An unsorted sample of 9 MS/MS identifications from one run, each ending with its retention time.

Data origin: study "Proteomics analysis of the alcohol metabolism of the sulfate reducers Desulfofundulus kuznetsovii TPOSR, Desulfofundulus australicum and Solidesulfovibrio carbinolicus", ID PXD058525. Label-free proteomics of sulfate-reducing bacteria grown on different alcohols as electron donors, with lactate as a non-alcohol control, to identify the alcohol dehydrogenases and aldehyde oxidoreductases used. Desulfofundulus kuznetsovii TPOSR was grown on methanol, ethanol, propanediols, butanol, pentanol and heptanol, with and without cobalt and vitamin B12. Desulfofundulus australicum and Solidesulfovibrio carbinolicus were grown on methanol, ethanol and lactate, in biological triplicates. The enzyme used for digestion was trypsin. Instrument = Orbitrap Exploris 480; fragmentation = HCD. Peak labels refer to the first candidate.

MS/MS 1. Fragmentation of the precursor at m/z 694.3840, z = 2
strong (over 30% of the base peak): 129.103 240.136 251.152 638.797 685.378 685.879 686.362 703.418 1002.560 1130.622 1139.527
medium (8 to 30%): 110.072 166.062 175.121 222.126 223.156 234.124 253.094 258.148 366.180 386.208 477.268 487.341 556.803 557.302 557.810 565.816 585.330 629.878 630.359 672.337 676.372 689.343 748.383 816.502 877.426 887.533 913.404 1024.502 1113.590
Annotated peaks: 175.12 y1 +R, 487.34 y4 +KLA, 703.42 y6 +SE, 816.50 y7 +L, 887.53 y8 +A, 1002.56 y9 +D, 1130.62 y10 +Q, 565.82 y10²⁺, 258.15 b2 +EK, 386.21 b3 +Q, 1113.59 y10-NH3, 557.30 y10-NH3²⁺, 240.14 b2-H2O, 685.38 p-H2O²⁺, 685.88 p-NH3²⁺
Best candidate: EKQDALSEKLAR (high)
Eluted at 12.9 min

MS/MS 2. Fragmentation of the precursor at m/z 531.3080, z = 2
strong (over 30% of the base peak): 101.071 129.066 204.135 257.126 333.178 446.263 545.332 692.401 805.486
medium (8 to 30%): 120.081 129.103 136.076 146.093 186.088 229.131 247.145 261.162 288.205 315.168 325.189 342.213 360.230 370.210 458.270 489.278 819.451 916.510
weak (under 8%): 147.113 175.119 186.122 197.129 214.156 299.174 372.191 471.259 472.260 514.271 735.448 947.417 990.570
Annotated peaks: 147.11 y1 +K, 204.14 y2 +G, 333.18 y3 +E, 446.26 y4 +I, 545.33 y5 +V, 692.40 y6 +F, 805.49 y7 +L, 990.57 y9 +GQ, 129.07 b2 +AG, 257.13 b3 +Q, 370.21 b4 +L, 129.10 y1-H2O, 315.17 y3-H2O, 916.51 y8-NH3, 458.27 y8-H2O²⁺, 101.07 a2, 229.13 a3, 342.21 a4, 186.09 internal GQ, 247.15 internal FV, 261.16 internal LF, 299.17 internal GQL, 360.23 internal LFV, 120.08 imm F
Best candidate: AGQLFVIEGK (high)
Eluted at 27.8 min

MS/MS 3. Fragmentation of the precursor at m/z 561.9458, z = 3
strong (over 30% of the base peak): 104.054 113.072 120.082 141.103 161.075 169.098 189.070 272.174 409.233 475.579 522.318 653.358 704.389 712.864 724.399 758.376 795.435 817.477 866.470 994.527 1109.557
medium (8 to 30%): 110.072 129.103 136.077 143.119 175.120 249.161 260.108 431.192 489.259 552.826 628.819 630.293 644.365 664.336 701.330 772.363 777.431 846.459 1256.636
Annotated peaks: 175.12 y1 +R, 272.17 y2 +P, 409.23 y3 +H, 522.32 y4 +L, 653.36 y5 +M, 724.40 y6 +A, 795.44 y7 +A, 866.47 y8 +A, 994.53 y9 +Q, 1109.56 y10 +D, 1256.64 y11 +F, 628.82 y11²⁺, 664.34 y12²⁺ +A, 712.86 y13²⁺ +P, 475.58 y13³⁺, 189.07 b2 +GM, 260.11 b3 +A, 489.26 y9-NH3²⁺, 161.08 a2, 141.10 internal AP-CO, 169.10 internal AP, 431.19 internal PAFD, 630.29 internal PAFDQA, 104.05 imm M, 110.07 imm H, 120.08 imm F
Best candidate: GMAPAFDQAAAMLHPR (high)
Eluted at 32.4 min

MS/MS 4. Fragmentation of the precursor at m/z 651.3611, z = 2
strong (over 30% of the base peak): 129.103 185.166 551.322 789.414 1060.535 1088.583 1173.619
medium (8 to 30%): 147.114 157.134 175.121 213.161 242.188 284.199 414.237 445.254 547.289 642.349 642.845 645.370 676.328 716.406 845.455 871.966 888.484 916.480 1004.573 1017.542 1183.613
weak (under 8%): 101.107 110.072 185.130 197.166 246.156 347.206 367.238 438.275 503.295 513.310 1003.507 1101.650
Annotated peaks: 175.12 y1 +R, 246.16 y2 +A, 347.21 y3 +T, 547.29 y5 +AE, 676.33 y6 +E, 789.41 y7 +L, 888.48 y8 +V, 1003.51 y9 +D, 1060.54 y10 +G, 1173.62 y11 +L, 242.19 b2 +KL, 414.24 b4 +GD, 513.31 b5 +V, 101.11 a1, 642.35 p-H2O²⁺, 642.85 p-NH3²⁺, 185.17 internal VL-CO, 213.16 internal VL
Best candidate: KLGDVLEAETAR (high)
Eluted at 22.0 min

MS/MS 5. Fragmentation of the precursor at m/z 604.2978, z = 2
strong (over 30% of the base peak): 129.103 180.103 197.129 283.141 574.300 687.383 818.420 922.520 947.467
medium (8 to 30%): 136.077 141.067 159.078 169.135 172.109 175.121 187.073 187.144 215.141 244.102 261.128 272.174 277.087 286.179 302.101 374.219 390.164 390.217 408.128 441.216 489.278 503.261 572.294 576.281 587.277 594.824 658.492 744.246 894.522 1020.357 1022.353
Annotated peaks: 175.12 y1 +R, 374.22 y3 +QA, 503.26 y4 +E, 574.30 y5 +A, 687.38 y6 +I, 818.42 y7 +M, 947.47 y8 +E, 261.13 b2 +LM(ox), 197.13 b2-CH4SO, 408.13 internal M(ox)EM
Best candidate: LM(ox)EMIAEQAR (high)
Eluted at 18.7 min

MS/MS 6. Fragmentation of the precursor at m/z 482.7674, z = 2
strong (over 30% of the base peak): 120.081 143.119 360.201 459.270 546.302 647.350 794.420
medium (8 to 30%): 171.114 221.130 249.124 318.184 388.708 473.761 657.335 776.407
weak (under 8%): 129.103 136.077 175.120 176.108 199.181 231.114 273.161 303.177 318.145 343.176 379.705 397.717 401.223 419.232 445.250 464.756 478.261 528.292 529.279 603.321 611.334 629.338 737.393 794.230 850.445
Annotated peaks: 175.12 y1 +R, 303.18 y3 +GA, 360.20 y4 +G, 459.27 y5 +V, 546.30 y6 +S, 647.35 y7 +T, 794.42 y8 +F, 397.72 y8²⁺, 171.11 b2 +GL, 318.18 b3 +F, 419.23 b4 +T, 343.18 y4-NH3, 528.29 y6-H2O, 529.28 y6-NH3, 629.34 y7-H2O, 776.41 y8-H2O, 388.71 y8-H2O²⁺, 445.25 y9-H2O²⁺, 401.22 b4-H2O, 143.12 a2, 473.76 p-H2O²⁺, 221.13 internal FT-CO, 231.11 internal FT-H2O, 249.12 internal FT, 120.08 imm F
Best candidate: GLFTSVGGAR (high)
Eluted at 24.9 min

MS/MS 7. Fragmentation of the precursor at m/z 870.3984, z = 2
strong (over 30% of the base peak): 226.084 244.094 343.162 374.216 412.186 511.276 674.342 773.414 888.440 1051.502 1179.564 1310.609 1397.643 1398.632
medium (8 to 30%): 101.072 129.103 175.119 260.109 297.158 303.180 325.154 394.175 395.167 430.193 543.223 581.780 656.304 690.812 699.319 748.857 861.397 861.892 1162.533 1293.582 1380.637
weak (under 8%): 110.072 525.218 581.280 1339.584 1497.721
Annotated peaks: 175.12 y1 +R, 303.18 y2 +Q, 374.22 y3 +A, 511.28 y4 +H, 674.34 y5 +Y, 773.41 y6 +V, 888.44 y7 +D, 1051.50 y8 +Y, 1179.56 y9 +Q, 1310.61 y10 +M, 1397.64 y11 +S, 699.32 y11²⁺, 748.86 y12²⁺ +V, 244.09 b2 +EN, 343.16 b3 +V, 430.19 b4 +S, 1162.53 y9-NH3, 581.28 y9-H2O²⁺, 581.78 y9-NH3²⁺, 1293.58 y10-NH3, 690.81 y11-NH3²⁺, 226.08 b2-H2O, 325.15 b3-H2O, 412.19 b4-H2O, 543.22 b5-H2O, 861.40 p-H2O²⁺, 861.89 p-NH3²⁺, 260.11 internal MQ, 101.07 imm Q, 110.07 imm H
Best candidate: ENVSMQYDVYHAQR (high)
Eluted at 21.0 min

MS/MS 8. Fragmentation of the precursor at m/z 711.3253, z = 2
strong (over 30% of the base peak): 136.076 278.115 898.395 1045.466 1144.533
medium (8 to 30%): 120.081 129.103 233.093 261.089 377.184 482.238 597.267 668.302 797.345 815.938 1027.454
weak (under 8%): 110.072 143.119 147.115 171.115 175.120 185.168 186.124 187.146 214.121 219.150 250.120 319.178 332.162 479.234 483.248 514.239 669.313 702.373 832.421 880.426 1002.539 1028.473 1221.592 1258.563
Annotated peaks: 175.12 y1 +R, 319.18 y3 +GS, 482.24 y4 +Y, 597.27 y5 +D, 668.30 y6 +A, 797.35 y7 +E, 898.40 y8 +T, 1045.47 y9 +F, 1144.53 y10 +V, 278.12 b2 +YN, 377.18 b3 +V, 1027.45 y9-H2O, 261.09 b2-NH3, 250.12 a2, 186.12 internal NV-CO, 214.12 internal NV, 120.08 imm F, 136.08 imm Y
Best candidate: YNVFTEADYGSR (high)
Eluted at 27.8 min

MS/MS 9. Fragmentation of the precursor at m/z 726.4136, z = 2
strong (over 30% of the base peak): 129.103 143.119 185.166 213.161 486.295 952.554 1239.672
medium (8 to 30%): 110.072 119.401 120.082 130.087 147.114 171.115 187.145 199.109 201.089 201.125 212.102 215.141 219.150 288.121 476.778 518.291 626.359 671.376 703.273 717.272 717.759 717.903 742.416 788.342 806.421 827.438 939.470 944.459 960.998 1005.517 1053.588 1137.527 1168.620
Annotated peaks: 147.11 y1 +K, 486.30 y4 +PLE, 671.38 y6 +GQ, 742.42 y7 +A, 952.55 y9 +PL, 476.78 y9²⁺, 1053.59 y10 +T, 1168.62 y11 +D, 1239.67 y12 +A, 213.16 b2 +LV, 129.10 y1-H2O, 130.09 y1-NH3, 518.29 y10-H2O²⁺, 185.17 a2, 717.90 p-NH3²⁺, 143.12 internal VA-CO, 171.12 internal VA, 199.11 internal TP, 288.12 internal ADT
Best candidate: LVADTPLAGQPLEK (high)
Eluted at 25.2 min